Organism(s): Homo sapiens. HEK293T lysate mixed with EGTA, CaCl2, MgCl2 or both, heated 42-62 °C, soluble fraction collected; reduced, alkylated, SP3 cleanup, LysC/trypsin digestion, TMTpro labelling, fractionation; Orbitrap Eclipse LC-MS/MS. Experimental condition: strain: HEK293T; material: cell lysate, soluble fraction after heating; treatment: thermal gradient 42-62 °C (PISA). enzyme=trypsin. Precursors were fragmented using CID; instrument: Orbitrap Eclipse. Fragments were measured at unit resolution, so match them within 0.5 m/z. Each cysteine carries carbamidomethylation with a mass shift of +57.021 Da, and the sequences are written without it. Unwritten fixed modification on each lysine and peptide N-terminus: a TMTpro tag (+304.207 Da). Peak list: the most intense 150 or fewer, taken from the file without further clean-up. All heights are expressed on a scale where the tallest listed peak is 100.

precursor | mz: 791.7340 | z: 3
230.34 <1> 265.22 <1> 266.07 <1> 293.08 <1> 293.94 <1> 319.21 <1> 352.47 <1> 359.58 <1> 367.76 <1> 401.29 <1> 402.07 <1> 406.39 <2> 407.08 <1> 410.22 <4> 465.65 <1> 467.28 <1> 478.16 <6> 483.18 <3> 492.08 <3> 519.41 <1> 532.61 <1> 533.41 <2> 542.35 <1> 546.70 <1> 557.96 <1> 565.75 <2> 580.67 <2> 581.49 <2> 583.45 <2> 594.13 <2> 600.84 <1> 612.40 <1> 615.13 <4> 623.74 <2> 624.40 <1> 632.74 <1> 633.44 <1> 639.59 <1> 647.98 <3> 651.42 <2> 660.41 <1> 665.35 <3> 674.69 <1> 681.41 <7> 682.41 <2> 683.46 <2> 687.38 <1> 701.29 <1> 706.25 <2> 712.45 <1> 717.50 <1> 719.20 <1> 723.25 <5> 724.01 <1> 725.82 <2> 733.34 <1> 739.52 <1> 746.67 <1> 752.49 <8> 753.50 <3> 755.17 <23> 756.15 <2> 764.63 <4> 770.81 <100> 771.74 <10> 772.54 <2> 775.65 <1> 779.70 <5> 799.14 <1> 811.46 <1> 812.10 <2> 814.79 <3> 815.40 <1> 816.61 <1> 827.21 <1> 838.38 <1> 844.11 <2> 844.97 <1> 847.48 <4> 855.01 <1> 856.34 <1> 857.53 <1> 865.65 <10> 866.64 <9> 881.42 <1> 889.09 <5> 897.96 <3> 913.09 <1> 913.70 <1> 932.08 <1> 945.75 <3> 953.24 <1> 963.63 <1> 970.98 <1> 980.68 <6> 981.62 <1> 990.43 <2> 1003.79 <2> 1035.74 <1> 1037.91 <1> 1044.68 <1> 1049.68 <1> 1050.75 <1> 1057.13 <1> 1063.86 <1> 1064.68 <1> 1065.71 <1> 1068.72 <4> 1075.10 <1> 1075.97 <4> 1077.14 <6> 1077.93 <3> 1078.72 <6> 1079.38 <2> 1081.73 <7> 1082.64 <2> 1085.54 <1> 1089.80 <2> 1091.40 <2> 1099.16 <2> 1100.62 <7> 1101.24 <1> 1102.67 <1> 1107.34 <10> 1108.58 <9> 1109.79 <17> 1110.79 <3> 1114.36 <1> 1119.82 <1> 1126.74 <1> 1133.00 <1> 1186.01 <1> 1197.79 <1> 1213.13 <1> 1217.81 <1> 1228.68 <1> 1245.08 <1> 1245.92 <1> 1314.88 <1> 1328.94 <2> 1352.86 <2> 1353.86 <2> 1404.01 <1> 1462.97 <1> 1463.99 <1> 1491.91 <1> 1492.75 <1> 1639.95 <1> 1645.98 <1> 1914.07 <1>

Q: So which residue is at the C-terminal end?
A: Arginine, i.e. R.

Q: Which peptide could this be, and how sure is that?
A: RGFPGYM(+15.99)YTDLATIYER
Confidence in the match: firm, 99%

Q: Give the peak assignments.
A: 755.17 -> b10^2+, 865.65 -> y7, 752.49 -> y6, 681.41 -> y5, 1081.73 -> y9, 980.68 -> y8, 753.50 -> y6 isotope, 492.08 -> b6^2+, 1082.64 -> y9 isotope, 1091.40 -> b16-H2O^2+, 682.41 -> y5 isotope, 981.62 -> y8 isotope